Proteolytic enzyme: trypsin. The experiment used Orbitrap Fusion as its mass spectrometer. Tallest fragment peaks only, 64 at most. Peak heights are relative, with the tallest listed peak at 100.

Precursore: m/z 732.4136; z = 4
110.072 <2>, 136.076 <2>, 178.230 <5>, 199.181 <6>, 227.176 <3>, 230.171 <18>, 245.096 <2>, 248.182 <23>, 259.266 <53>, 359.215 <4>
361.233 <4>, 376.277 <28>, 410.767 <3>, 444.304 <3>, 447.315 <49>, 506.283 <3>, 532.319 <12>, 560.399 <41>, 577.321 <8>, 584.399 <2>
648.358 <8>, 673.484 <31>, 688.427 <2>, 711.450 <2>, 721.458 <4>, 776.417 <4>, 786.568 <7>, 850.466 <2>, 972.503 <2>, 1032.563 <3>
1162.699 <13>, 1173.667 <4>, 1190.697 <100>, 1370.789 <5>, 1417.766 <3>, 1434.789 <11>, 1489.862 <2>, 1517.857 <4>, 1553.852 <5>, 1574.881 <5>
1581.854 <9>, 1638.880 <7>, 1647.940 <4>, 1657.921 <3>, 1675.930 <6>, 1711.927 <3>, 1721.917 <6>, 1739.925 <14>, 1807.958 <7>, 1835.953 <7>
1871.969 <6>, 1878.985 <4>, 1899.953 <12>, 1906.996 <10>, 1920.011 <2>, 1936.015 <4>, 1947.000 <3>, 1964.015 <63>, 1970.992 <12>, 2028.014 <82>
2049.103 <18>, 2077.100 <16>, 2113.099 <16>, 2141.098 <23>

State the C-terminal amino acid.
Lysine, written K.

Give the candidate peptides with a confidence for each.
(tmt)-EFAAQGK(tmt)PM(ox)FGTC(cam)AGLIILAK(tmt), highly likely, 90%

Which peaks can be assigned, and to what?
y_1 = 376.277 | y_2 = 447.315 | y_3 = 560.399 | y_4 = 673.484 | y_5 = 786.568 | b_1 = 359.215 | b_2 = 506.283 | b_3 = 577.321 | b_4 = 648.358 | b_5 = 776.417 | b_7 = 1190.697 | b_9 = 1434.789 | b_10 = 1581.854 | b_11 = 1638.880 | b_12 = 1739.925 | b_13 = 1899.953 | b_14 = 1970.992 | b_15 = 2028.014 | b_16 = 2141.098 | b_7-NH3 = 1173.667 | b_9-CH4SO = 1370.789 | b_9-NH3 = 1417.766 | b_10-CH4SO = 1517.857 | b_11-CH4SO = 1574.881 | b_12-CH4SO = 1675.930 | b_12-H2O = 1721.917 | b_13-CH4SO = 1835.953 | b_14-CH4SO = 1906.996 | b_15-CH4SO = 1964.015 | b_16-CH4SO = 2077.100 | a_7 = 1162.699 | a_10 = 1553.852 | a_12 = 1711.927 | a_13 = 1871.969 | a_16 = 2113.099 | LI-CO internal = 199.181 | LI internal = 227.176 | PM(ox) internal = 245.096 | cleaved tag = 230.171

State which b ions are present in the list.
b1, b2, b3, b4, b5, b7, b9, b10, b11, b12, b13, b14, b15 and b16.

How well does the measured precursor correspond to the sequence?
The m/z calculates to 732.4180, so the error is -6.0 ppm.

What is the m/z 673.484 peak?
m/z 673.484, ion y_4, the last 4 residues (ILAK), charge 1+.

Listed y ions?
y1, y2, y3, y4 and y5.